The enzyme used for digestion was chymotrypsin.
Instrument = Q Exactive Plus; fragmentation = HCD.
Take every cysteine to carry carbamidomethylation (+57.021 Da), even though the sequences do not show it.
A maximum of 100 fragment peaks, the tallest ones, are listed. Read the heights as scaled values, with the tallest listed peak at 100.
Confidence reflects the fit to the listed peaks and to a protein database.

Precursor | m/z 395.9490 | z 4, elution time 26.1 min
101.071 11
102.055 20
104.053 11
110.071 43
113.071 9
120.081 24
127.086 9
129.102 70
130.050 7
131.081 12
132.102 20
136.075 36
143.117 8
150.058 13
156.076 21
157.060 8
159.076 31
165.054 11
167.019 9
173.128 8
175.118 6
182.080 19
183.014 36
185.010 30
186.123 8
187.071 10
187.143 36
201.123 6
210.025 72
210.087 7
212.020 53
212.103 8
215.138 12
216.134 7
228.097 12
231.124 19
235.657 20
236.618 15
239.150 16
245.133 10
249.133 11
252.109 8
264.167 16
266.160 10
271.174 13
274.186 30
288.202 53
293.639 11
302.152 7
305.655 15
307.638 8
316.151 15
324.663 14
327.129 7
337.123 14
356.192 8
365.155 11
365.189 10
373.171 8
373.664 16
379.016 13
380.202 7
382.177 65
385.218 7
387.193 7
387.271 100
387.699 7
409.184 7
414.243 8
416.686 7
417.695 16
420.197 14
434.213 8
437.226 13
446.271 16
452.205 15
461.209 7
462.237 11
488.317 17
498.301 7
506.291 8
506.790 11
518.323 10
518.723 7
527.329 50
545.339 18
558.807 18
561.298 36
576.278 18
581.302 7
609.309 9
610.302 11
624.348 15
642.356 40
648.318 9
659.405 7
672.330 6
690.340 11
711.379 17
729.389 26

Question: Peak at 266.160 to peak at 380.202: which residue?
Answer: The difference is 114.042, which corresponds to asparagine (N), residue mass 114.043.

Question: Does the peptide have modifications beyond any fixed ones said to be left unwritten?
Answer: None.

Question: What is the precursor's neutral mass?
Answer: 1579.767 Da, obtained as 4 × (m/z − 1.00728).

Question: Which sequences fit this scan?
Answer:
* KHNGPNDASDGTVRL (confident)

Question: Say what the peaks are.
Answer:
| m/z | ion |
|---|---|
| 132.102 | y1 |
| 288.202 | y2 |
| 387.271 | y3 |
| 488.317 | y4 |
| 545.339 | y5 |
| 266.160 | b2 |
| 380.202 | b3 |
| 437.226 | b4 |
| 648.318 | b6 |
| 324.663 | b6^2 |
| 382.177 | b7^2 |
| 417.695 | b8^2 |
| 461.209 | b9^2 |
| 518.723 | b10^2 |
| 365.155 | b11^3 |
| 271.174 | y2-NH3 |
| 235.657 | y4-H2O^2 |
| 527.329 | y5-H2O |
| 264.167 | y5-H2O^2 |
| 642.356 | y6-H2O |
| 729.389 | y7-H2O |
| 249.133 | b2-NH3 |
| 420.197 | b4-NH3 |
| 316.151 | b6-NH3^2 |
| 373.171 | b7-H2O^2 |
| 373.664 | b7-NH3^2 |
| 409.184 | b8-NH3^2 |
| 452.205 | b9-H2O^2 |
| 327.129 | int. PND |
| 414.243 | int. GTVR |
| 110.071 | H immonium |

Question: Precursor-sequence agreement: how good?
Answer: The computed m/z is 395.9498; the error is therefore -2.1 ppm.